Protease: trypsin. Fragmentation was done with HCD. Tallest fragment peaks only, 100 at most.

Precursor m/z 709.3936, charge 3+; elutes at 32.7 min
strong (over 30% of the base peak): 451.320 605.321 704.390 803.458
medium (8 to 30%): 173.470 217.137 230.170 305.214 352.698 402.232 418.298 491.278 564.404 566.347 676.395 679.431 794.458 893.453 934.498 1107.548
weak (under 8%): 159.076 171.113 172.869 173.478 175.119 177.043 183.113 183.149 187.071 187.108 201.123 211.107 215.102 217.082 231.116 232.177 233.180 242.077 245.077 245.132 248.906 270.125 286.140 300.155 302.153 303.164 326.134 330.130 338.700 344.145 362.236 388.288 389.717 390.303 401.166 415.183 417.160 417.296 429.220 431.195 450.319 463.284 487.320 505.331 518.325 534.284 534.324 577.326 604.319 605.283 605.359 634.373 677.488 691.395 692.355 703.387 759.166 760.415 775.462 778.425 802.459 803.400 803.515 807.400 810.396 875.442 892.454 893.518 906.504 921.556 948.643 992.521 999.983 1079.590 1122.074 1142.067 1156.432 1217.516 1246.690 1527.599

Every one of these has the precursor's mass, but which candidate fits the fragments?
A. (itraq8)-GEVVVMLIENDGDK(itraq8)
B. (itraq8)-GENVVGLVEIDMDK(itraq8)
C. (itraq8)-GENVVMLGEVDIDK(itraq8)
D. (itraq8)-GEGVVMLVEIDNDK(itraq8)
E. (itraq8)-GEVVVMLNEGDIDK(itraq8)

Candidate C.

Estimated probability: 99%
Labelled peaks: y1 451.320 | y2 566.347 | y3 679.431 | y4 794.458 | y7 1079.590 | b1 362.236 | b2 491.278 | b3 605.321 | b4 704.390 | b5 803.458 | b6 934.498 | a2 463.284 | a3 577.326 | a4 676.395 | a5 775.462 | a6 906.504 | precursor-H2O+++ 703.387 | int(GE-CO) 159.076 | int(LG) 171.113 | int(GE) 187.071 | int(VD-CO) 187.108 | int(VD) 215.102 | int(ML-CO) 217.137 | int(VM) 231.116 | int(ML) 245.132 | int(GEV) 286.140 | int(LGE) 300.155 | int(MLG) 302.153 | int(EVD-H2O) 326.134 | int(EVD) 344.145 | int(GEVD) 401.166 | int(MLGE) 431.195 | whole tag 305.214